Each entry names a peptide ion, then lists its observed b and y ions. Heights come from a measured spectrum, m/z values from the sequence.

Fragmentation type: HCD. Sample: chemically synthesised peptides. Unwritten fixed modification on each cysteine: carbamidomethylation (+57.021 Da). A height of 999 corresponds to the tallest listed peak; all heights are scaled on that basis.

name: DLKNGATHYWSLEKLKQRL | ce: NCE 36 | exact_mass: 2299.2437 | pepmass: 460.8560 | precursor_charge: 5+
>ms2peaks
132.10 391 <y1>
229.12 159 <b2>
272.68 58 <y4(2+)>
288.20 116 <y2>
300.16 43 <b6(2+)>
329.22 174 <y5(2+)>
343.23 29 <y8(3+)>
350.68 58 <b7(2+)>
357.21 43 <b3>
372.24 29 <y9(3+)>
393.27 507 <y6(2+)>
416.26 478 <y3>
419.21 43 <b8(2+)>
457.79 622 <y7(2+)>
471.26 58 <b4>
488.62 72 <y11(3+)>
500.75 58 <b9(2+)>
514.33 507 <y8(2+)>
528.28 116 <b5>
534.30 478 <y12(3+)>
544.36 999 <y4>
557.85 956 <y9(2+)>
567.99 275 <y13(3+)>
591.67 72 <y14(3+)>
599.31 58 <b6>
610.67 188 <y15(3+)>
648.69 145 <y16(3+)>
650.89 521 <y10(2+)>
657.44 739 <y5>
691.38 43 <y17(3+)>
732.42 608 <y11(2+)>
785.54 261 <y6>
800.95 87 <y12(2+)>
851.48 58 <y13(2+)>
914.58 145 <y7>
1114.69 130 <y9>

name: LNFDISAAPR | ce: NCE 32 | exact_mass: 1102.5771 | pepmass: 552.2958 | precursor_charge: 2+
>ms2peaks
175.12 90 <y1>
228.13 669 <b2>
272.17 150 <y2>
307.68 10 <y6(2+)>
343.21 130 <y3>
375.20 60 <b3>
414.25 230 <y4>
490.23 120 <b4>
501.28 999 <y5>
603.31 20 <b5>
614.36 639 <y6>
729.39 589 <y7>
876.46 769 <y8>
990.50 160 <y9>

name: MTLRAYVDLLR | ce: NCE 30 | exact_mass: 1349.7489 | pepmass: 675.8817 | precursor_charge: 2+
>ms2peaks
175.12 400 <y1>
401.29 999 <y3>
849.48 200 <y7>
950.48 899 <b8>
1063.56 200 <b9>
1176.64 200 <b10>

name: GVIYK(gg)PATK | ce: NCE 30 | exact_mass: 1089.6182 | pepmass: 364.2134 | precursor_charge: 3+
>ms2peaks
147.11 140 <y1>
157.10 180 <b2>
208.63 40 <y4(2+)>
248.16 300 <y2>
270.18 60 <b3>
319.20 120 <y3>
329.70 20 <y5(2+)>
411.23 150 <y6(2+)>
416.25 999 <y4>
658.39 220 <y5>
821.45 130 <y6>

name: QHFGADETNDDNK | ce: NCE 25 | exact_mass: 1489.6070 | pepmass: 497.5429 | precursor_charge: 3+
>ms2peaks
147.11 40 <y1>
261.16 290 <y2>
266.12 100 <b2>
271.13 10 <b5(2+)>
303.13 70 <y5(2+)>
328.64 180 <b6(2+)>
353.65 220 <y6(2+)>
376.18 140 <y3>
393.16 170 <b7(2+)>
413.19 60 <b3>
443.69 80 <b8(2+)>
470.21 80 <b4>
491.21 390 <y4>
541.25 200 <b5>
558.22 10 <b10(2+)>
605.25 999 <y5>
656.28 280 <b6>
706.30 609 <y6>
785.32 320 <b7>
835.34 90 <y7>
886.37 40 <b8>
950.37 20 <y8>

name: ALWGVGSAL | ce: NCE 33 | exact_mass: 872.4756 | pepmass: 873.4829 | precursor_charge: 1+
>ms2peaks
185.13 60 <b2>
203.14 90 <y2>
290.17 40 <y3>
347.19 60 <y4>
371.21 120 <b3>
428.23 999 <b4>
446.26 80 <y5>
503.28 110 <y6>
527.30 220 <b5>
584.32 120 <b6>
671.35 120 <b7>
689.36 160 <y7>
742.39 30 <b8>

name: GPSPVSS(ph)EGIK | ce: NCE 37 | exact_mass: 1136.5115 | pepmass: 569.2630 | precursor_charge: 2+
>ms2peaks
147.11 519 <y1>
155.08 999 <b2>
242.11 440 <b3>
260.20 70 <y2>
317.22 160 <y3>
339.17 50 <b4>
446.26 130 <y4>
448.71 240 <y8(2+)>
700.29 80 <y6>
896.41 240 <y8>
983.44 60 <y9>